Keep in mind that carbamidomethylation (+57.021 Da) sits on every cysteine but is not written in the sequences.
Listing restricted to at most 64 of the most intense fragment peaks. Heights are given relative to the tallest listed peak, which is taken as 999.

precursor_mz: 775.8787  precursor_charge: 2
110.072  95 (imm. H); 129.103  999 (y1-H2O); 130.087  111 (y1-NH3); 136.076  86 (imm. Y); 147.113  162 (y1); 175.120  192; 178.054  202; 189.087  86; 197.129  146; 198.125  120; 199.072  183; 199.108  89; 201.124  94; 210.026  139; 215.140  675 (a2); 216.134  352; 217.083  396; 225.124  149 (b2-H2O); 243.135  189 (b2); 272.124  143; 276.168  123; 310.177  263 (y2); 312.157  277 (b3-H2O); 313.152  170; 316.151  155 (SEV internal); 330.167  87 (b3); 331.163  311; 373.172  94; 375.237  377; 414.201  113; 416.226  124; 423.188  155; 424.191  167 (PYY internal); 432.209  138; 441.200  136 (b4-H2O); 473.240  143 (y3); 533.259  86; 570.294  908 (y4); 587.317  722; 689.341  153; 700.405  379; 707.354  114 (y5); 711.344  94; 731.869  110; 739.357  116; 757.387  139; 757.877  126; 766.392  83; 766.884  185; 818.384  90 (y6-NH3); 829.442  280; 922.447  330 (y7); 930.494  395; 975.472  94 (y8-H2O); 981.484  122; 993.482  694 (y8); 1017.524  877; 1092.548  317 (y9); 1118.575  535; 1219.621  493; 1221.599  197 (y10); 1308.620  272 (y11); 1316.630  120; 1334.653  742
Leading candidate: ELSEVASQHPYYK (firm, 99%)
Intensity explained: 41%
Bonds covered: 10 of 12
Organism: Gibberella zeae
Order taken from the database: E1-L2, S7-Q8

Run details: The specimen is from Fusarium graminearum. Sample conditions: extract: stress granule-enriched fraction. Digestion was done with trypsin. Run on Q Exactive.